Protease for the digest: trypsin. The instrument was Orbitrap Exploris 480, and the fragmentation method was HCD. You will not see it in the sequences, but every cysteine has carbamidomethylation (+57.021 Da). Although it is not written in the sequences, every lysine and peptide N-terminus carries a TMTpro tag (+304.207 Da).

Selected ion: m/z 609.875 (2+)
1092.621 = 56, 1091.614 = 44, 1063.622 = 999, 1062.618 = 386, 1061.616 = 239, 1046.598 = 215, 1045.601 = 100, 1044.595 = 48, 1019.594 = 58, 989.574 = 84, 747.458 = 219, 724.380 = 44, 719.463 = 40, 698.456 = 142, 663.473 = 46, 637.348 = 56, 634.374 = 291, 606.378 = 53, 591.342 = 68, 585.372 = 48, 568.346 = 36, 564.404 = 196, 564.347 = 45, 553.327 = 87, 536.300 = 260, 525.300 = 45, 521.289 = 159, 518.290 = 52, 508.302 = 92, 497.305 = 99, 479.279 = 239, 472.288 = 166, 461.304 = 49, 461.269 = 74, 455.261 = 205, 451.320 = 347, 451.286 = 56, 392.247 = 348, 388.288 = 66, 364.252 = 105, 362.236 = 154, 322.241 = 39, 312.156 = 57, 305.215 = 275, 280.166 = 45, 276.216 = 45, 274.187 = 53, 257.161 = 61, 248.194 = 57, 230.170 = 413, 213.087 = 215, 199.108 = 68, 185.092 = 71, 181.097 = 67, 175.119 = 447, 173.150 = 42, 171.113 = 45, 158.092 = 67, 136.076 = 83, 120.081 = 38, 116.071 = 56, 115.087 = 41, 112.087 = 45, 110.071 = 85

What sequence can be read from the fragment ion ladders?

The precursor sits at m/z 609.875 with charge 2+, so the neutral mass is 1217.735 Da.

With water plus a proton (19.018) as the starting point, the y ladder from the C-terminus reads:
y1 175.119: +156.101 = R
y2 274.187: +99.068 = V
y4 472.288: +198.101 = maybe P + T; order not shown
y5 585.372: +113.084 = L/I
y6 698.456: +113.084 = L/I
From the last y ion up to MH+: 520.29 = maybe D + T, or E + S, after taking off the terminal +304.21; order not shown

b series from the N-terminal end, starting value H+ (1.007):
b1 392.247: +391.240 = S with the terminal +304.21
b2 521.289: +129.042 = E
b3 634.374: +113.085 = L/I
b4 747.458: +113.084 = L/I

Sequence with mass gaps: SELL<gap 198.101>VR. Leu and Ile weigh the same, so both are written L.

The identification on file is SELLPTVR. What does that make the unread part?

198.101 = PT (calculated 198.100)
Peptide mass: 1217.730 Da (calculated).

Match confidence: 99%
Explained peaks: 175.119: y1 | 274.187: y2 | 472.288: y4 | 585.372: y5 | 698.456: y6 | 392.247: b1 | 521.289: b2 | 634.374: b3 | 747.458: b4 | 158.092: y1-NH3 | 257.161: y2-NH3 | 455.261: y4-NH3 | 568.346: y5-NH3 | 364.252: a1 | 606.378: a3 | 719.463: a4 | 112.087: imm(R-NH3) | 305.215: whole tag